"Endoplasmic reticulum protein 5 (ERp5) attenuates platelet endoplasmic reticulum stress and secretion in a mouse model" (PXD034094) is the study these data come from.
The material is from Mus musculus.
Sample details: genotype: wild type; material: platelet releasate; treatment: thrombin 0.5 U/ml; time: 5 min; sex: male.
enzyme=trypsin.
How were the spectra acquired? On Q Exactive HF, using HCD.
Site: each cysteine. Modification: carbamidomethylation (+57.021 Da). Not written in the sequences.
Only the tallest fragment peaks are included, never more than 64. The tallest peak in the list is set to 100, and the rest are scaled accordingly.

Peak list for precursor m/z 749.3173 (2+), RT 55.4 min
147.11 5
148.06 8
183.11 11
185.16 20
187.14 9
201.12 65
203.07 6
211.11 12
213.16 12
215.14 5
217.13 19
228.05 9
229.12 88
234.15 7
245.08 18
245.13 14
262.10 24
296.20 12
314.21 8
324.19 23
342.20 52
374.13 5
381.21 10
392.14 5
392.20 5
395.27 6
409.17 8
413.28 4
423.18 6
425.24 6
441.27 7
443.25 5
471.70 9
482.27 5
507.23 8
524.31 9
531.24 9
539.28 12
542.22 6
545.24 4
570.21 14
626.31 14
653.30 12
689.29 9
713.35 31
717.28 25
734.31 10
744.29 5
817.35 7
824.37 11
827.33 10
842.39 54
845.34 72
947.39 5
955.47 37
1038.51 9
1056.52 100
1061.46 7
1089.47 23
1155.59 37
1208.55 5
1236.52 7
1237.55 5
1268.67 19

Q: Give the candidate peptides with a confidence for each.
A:
- TSEDHFQPFFNE: 0.99

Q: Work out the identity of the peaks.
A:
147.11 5 ?
148.06 8 y1
183.11 11 ?
185.16 20 ?
187.14 9 ?
201.12 65 ?
203.07 6 ?
211.11 12 ?
213.16 12 ?
215.14 5 ?
217.13 19 ?
228.05 9 ?
229.12 88 ?
234.15 7 ?
245.08 18 y2-NH3
245.13 14 ?
262.10 24 y2
296.20 12 ?
314.21 8 ?
324.19 23 ?
342.20 52 ?
374.13 5 ?
381.21 10 ?
392.14 5 y3-NH3
392.20 5 ?
395.27 6 ?
409.17 8 y3
413.28 4 ?
423.18 6 b7++
425.24 6 ?
441.27 7 ?
443.25 5 ?
471.70 9 b8++
482.27 5 ?
507.23 8 ?
524.31 9 ?
531.24 9 ?
539.28 12 ?
542.22 6 a5
545.24 4 b9++
570.21 14 b5
626.31 14 ?
653.30 12 y5
689.29 9 a6
713.35 31 ?
717.28 25 b6
734.31 10 ?
744.29 5 ?
817.35 7 a7
824.37 11 ?
827.33 10 b7-H2O
842.39 54 ?
845.34 72 b7
947.39 5 ?
955.47 37 ?
1038.51 9 ?
1056.52 100 ?
1061.46 7 a9
1089.47 23 b9
1155.59 37 ?
1208.55 5 ?
1236.52 7 b10
1237.55 5 ?
1268.67 19 ?

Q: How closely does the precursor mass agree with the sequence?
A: theoretical_mz=749.3177; error=-0.5 ppm.

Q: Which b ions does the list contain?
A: b5, b6, b7, b8, b9 and b10.

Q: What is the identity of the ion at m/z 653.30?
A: The signal at m/z 653.30 corresponds to y5, namely the last 5 residues (PFFNE), charge 1+.

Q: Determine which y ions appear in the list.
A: y1, y2, y3 and y5.